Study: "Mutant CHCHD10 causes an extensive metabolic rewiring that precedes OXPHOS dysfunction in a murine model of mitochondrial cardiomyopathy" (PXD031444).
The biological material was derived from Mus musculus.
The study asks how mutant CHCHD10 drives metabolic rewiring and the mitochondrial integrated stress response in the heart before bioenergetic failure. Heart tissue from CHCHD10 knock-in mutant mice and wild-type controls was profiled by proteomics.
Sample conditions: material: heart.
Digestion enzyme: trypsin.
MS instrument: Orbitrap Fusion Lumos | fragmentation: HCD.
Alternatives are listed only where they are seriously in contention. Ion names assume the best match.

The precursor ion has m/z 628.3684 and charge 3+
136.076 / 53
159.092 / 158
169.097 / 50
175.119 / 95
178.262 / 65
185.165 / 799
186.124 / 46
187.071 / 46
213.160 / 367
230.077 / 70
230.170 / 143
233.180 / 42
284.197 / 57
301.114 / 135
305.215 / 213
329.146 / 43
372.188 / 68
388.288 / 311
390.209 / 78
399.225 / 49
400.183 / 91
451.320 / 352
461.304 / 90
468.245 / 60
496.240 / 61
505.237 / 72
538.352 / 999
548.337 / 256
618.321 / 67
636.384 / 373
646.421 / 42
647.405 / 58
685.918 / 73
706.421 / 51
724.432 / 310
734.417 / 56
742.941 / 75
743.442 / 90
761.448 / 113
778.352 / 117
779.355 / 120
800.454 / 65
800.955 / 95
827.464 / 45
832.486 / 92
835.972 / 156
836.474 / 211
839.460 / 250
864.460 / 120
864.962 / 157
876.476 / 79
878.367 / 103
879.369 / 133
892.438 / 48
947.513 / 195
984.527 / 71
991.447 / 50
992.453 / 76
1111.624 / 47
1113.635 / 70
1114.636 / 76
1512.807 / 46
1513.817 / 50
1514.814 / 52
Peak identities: 538.352 is y2, 185.165 is a2, 636.384 is y5 2+, 213.160 is b2, 451.320 is y1, 724.432 is y3, 548.337 is internal-K[TMTpro]D, 839.460 is y4, 305.215 is whole tag, 836.474 is y9 2+ isotope, 159.092 is imm W, 835.972 is y9 2+, 301.114 is internal-ADN, 761.448 is internal-DNVK[TMTpro], 800.955 is y8 2+ isotope, 400.183 is internal-ADNV, 743.442 is y7 2+ isotope, 742.941 is y7 2+, 685.918 is y6 2+, 230.077 is internal-DN, 800.454 is y8 2+, 496.240 is b5-NH3, 647.405 is internal-VK[TMTpro]D, 284.197 is b3, 734.417 is internal-K[TMTpro]DW, 706.421 is y3-H2O, 399.225 is b4, 187.071 is internal-AD, 827.464 is y9-NH3 2+, 329.146 is internal-DNV, 646.421 is internal-NVK[TMTpro]
Peptide call: VIADNVK[TMTpro]DWSK[TMTpro] [secure, 99%]
Modifications: a TMTpro tag on K7 and a TMTpro tag on K11; Elemental formula: C73[13C]14H141N17[15N]4O24; Theoretical neutral mass: 1882.0809 Da; Error: +1.3 ppm; Taxon: Mus musculus; Measured neutral mass: 1882.083 Da; Residues whose order the peaks leave open: V1-I2